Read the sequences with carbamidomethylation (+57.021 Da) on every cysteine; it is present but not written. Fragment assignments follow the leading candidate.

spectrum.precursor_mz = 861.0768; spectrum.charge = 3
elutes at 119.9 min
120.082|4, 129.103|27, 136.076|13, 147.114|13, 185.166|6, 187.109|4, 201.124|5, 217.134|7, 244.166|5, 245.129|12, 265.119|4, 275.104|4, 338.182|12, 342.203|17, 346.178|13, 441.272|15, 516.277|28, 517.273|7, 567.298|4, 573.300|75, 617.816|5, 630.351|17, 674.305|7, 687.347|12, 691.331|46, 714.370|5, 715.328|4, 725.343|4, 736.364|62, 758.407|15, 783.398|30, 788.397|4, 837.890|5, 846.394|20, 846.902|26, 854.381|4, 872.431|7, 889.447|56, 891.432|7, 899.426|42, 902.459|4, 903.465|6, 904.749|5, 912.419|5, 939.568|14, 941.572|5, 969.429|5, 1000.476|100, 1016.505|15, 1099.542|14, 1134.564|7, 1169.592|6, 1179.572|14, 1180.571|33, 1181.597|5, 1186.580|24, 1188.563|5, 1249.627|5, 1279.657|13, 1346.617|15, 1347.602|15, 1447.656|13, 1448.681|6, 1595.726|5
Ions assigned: 147.114 -> y1+ +K; 516.277 -> y5+; 573.300 -> y6+ +G; 736.364 -> y7+ +Y; 899.426 -> y8+ +Y; 1000.476 -> y9+ +T; 1099.542 -> y10+ +V; 1186.580 -> y11+ +S; 1346.617 -> y12+ +C; 1447.656 -> y13+ +T; 846.394 -> y15++ +PF; 630.351 -> b6+; 758.407 -> b7+ +Q; 889.447 -> b8+ +M; 617.816 -> b11++ +PFT; 129.103 -> y1-H2O+; 715.328 -> y13-H2O++; 837.890 -> y15-NH3++; 1180.571 -> y21-H2O++; 872.431 -> b8-NH3+; 187.109 -> int SV; 201.124 -> int VT; 217.134 -> int PF-CO; 245.129 -> int PF; 265.119 -> int TY; 346.178 -> int PFT; 120.082 -> immonium F; 136.076 -> immonium Y; 846.902 -> y15++ isotope
Call: TTKADIQMPFTCSVTYYGPSGQK via the M+1 peak
Confidence: 90%
Modified residues: only the fixed ones; Chemical formula: C113H174N28O37S2; Backbone bonds with an ion: 13 of 22; Measured neutral mass: 2580.209 Da (M+1 peak)

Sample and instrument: The analysed material came from Homo sapiens. Experimental condition: strain: MDA-MB-231 bone tropic 1833 subclone; material: conditioned medium (secretome); treatment: normoxia (21% oxygen); time: 24 h; medium: serum-free DMEM; method: label-free. Cleavage enzyme: trypsin. Fragmentation method: HCD.